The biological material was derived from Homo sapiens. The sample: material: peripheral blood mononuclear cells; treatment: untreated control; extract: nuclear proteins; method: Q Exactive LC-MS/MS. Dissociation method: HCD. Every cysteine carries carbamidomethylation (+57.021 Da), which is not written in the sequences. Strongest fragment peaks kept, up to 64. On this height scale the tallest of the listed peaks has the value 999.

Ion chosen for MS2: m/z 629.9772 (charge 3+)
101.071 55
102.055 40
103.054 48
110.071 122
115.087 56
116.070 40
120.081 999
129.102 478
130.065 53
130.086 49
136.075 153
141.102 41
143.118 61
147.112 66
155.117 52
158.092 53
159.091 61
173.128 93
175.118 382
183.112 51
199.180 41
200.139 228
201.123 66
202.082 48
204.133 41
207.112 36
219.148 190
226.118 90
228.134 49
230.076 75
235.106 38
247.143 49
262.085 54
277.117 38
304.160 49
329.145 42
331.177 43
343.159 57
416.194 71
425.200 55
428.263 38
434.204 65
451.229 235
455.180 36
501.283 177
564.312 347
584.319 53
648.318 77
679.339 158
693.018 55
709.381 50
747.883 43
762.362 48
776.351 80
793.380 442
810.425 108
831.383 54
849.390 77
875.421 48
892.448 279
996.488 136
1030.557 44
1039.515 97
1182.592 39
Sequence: KAMGIM[Oxidation]NSFVNDIFER [near certain, 99%]
Mass error: +4.2 ppm; Residues the ladder does not order: K1-A2, G4-I5
Labelled peaks:
mz,ion
102.055,Imm-E
120.081,Imm-F
158.092,y1-NH3
175.118,y1
183.112,b2-NH3
200.139,b2
202.082,internal-NS
207.112,internal-SF-CO
219.148,internal-FV-CO
226.118,y3 2+
230.076,internal-ND
235.106,internal-SF
247.143,internal-FV
262.085,internal-M[Oxidation]N
277.117,internal-FE
304.160,y2
329.145,internal-VND
331.177,b3
343.159,internal-NDI
416.194,b8-H2O 2+
425.200,b8 2+
434.204,y3-NH3
451.229,y3
501.283,b5
564.312,y4
584.319,b6-CH4SO
648.318,b6
679.339,y5
762.362,b7
776.351,y6-NH3
793.380,y6
831.383,b8-H2O
849.390,b8
875.421,y7-NH3
892.448,y7
1039.515,y8